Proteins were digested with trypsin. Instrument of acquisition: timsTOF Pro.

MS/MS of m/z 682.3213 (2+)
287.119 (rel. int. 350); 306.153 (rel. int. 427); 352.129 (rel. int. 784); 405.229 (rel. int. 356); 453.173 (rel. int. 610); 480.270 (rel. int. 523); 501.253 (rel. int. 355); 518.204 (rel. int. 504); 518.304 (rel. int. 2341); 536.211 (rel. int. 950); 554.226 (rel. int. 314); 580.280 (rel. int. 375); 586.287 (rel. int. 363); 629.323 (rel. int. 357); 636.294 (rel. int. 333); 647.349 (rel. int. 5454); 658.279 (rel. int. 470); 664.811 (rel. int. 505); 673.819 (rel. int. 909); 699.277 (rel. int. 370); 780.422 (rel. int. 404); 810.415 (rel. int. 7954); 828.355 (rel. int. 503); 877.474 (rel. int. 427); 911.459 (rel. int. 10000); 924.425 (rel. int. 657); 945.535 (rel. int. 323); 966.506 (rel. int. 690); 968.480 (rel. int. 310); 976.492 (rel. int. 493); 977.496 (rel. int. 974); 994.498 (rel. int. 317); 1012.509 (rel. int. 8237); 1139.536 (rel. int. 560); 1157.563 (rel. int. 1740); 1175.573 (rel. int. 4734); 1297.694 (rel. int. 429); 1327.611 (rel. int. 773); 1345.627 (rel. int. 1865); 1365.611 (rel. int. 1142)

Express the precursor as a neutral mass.
Neutral mass: 1362.628 Da; formula: (m/z − 1.00728) × 2.

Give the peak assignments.
m/z 306.153: y2
m/z 405.229: y3
m/z 518.304: y4
m/z 647.349: y5
m/z 810.415: y6
m/z 911.459: y7
m/z 1012.509: y8
m/z 1175.573: y9
m/z 352.129: b3
m/z 453.173: b4
m/z 554.226: b5
m/z 994.498: y8-H2O
m/z 1157.563: y9-H2O
m/z 536.211: b5-H2O
m/z 699.277: b6-H2O

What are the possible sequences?
GMYTTYEIVMR
Probability correct: 99%
Close rivals: -

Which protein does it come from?
Sorting nexin-3 (PDIGIT_LOCUS8898, A0A9W4XWD1), residues 38 to 48.

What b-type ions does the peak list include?
b3, b4 and b5.

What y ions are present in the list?
y2, y3, y4, y5, y6, y7, y8 and y9.